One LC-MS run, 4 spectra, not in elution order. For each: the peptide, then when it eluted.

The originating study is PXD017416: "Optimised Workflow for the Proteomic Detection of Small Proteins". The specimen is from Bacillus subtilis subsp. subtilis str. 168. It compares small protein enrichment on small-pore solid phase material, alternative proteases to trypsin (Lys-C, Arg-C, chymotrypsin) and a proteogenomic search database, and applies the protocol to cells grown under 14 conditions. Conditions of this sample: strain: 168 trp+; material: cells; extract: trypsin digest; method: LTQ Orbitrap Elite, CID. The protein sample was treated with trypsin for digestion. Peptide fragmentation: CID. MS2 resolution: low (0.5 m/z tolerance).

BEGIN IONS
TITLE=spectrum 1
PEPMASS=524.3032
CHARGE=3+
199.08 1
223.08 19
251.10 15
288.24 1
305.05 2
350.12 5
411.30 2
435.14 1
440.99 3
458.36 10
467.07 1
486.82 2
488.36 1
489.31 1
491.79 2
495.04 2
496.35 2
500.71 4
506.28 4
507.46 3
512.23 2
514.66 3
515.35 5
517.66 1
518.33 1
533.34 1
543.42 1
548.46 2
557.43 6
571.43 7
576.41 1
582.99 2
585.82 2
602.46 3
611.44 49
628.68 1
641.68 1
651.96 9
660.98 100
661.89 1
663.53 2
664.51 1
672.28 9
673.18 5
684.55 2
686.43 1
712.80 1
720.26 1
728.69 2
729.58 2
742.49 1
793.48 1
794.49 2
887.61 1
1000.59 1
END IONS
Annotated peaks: y4 458.36; y5 571.43; y6 684.55; y10²⁺ 582.99; y11²⁺ 611.44; y12²⁺ 660.98; b2 251.10; b3 350.12; b9²⁺ 500.71; b10²⁺ 557.43; b11²⁺ 585.82; y11-H2O²⁺ 602.46; y12-H2O²⁺ 651.96; b10-H2O²⁺ 548.46; a2 223.08
Top hit: SYVGTEHILLGLIR
Certainty: 99%
Elution time: 106.4 minutes

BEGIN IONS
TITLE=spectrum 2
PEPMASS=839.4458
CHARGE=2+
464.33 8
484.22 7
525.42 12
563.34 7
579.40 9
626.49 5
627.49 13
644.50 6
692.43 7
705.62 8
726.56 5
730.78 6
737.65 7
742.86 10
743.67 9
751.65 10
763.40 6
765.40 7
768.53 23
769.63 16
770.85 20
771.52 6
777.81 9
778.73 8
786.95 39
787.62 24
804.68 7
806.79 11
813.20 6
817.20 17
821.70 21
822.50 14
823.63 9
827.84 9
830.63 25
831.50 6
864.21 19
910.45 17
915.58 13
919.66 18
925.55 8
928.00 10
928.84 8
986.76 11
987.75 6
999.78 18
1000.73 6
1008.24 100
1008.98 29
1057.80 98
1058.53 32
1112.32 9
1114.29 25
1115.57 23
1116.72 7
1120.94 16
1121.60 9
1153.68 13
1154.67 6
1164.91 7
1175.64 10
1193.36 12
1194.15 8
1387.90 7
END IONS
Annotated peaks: y6 563.34; y7 692.43; y8 763.40; y9 910.45; y12 1153.68; b5 525.42; b8 768.53; b9 915.58; b10 986.76; b11 1115.57; b14 1387.90; b16²⁺ 786.95; b15²⁺ or b8-NH3 751.65; precursor-H2O²⁺ 830.63; b10 isotope 987.75; b11 isotope 1116.72; y12 isotope 1154.67
Top hit: KLALVSGVFAESGQNAS
Certainty: 99%
Elution time: 91.8 minutes

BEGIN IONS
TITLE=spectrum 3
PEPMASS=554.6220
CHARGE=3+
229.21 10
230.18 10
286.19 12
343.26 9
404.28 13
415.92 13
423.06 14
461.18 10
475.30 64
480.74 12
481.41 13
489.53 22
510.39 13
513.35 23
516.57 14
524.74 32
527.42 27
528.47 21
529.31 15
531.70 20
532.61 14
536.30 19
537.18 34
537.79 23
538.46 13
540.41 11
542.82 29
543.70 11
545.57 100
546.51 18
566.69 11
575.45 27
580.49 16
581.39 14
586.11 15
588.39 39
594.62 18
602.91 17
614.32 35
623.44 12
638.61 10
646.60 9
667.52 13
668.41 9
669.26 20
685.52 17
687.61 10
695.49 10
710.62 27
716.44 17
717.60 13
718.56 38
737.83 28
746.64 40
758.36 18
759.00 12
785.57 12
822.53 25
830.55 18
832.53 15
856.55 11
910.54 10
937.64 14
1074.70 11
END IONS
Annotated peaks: y4 404.28; y5 475.30; y6 588.39; y7 716.44; y8 830.55; y8²⁺ 415.92; y9²⁺ 489.53; y10²⁺ 524.74; y11²⁺ 575.45; y14²⁺ 746.64; b5 513.35; b6 614.32; b8 832.53; b10²⁺ 537.79; b11²⁺ 594.62; b13²⁺ 687.61; b15²⁺ 758.36
Top hit: AVNDLTAFNQLADAAK
Certainty: 99%
Elution time: 104.2 minutes

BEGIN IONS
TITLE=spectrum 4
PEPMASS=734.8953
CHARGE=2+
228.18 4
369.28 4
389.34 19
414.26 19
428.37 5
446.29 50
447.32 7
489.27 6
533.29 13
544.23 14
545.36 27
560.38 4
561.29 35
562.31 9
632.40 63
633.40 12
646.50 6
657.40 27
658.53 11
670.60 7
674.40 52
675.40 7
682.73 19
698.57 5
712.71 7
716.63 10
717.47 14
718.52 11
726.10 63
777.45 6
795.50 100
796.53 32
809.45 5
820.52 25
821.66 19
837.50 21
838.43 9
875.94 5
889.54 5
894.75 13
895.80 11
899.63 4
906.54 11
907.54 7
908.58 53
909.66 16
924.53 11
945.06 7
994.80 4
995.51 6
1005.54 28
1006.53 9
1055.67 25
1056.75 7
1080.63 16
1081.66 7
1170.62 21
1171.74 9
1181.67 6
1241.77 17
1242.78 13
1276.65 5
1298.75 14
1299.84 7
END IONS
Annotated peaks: y3 389.34; y4 446.29; y5 545.36; y6 632.40; y7 795.50; y8 908.58; y9 1055.67; y10 1170.62; y11 1241.77; y12 1298.75; b2 228.18; b4 414.26; b5 561.29; b6 674.40; b7 837.50; b8 924.53; b10 1080.63; b11 1181.67; y4-H2O 428.37; y7-H2O 777.45; b8-H2O 906.54; b9-H2O 1005.54; b12-H2O 1276.65; a5 533.29; a6 646.50; a7 809.45; a9 995.51; precursor-H2O²⁺ 726.10; y4 isotope 447.32; b5 isotope 562.31; y6 isotope 633.40; b6 isotope 675.40; y7 isotope 796.53; b7 isotope 838.43; b8-H2O isotope 907.54; y8 isotope 909.66; b9-H2O isotope 1006.53; y9 isotope 1056.75; b10 isotope 1081.66; y10 isotope 1171.74; y11 isotope 1242.78; y12 isotope 1299.84
Top hit: [+57.0215]-IGADFLYSVGTLR
Certainty: 85%
Elution time: 126.6 minutes